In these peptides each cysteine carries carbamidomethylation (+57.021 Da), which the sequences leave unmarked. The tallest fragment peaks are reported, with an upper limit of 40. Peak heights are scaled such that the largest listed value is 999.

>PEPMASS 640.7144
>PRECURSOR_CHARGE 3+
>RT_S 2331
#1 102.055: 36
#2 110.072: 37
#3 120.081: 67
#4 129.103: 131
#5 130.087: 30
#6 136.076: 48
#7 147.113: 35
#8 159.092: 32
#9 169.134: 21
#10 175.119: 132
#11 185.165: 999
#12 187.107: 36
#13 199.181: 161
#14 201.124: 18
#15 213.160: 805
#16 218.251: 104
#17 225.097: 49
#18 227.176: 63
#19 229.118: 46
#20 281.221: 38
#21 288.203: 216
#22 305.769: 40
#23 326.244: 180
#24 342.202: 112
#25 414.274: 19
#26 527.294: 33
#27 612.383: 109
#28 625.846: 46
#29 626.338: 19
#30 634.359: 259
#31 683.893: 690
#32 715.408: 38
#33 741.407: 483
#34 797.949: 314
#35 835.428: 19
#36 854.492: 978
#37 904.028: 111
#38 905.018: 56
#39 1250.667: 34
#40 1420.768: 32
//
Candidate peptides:
* IVLLDVPVRAEAQVELR, 99%
Error: +0.5 ppm; Matched intensity: 86%; Bonds covered: 9 of 16; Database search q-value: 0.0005; Protein match: Integrin alpha-IIb (ITGA2B, P08514); Observed mass: 1919.121 Da; Order not fixed by the main ion series: P7-E11, A12-E15
Fragment ions: 175.119 (y1), 288.203 (y2), 715.408 (y6), 634.359 (y11²⁺), 683.893 (y12²⁺), 741.407 (y13²⁺), 797.949 (y14²⁺), 854.492 (y15²⁺), 904.028 (y16²⁺), 213.160 (b2), 326.244 (b3), 527.294 (y9-H2O²⁺), 625.846 (y11-NH3²⁺), 185.165 (a2), 199.181 (int(LL-CO)), 201.124 (int(LD-CO)), 227.176 (int(LL)), 229.118 (int(LD)), 342.202 (int(LLD)), 102.055 (imm(E))

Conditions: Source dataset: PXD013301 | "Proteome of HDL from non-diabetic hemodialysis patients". Organism: Homo sapiens. Experimental condition: material: HDL from plasma; clinical group: hemodialysis, non-diabetic. The digestion used trypsin. The measurements were made on Q Exactive.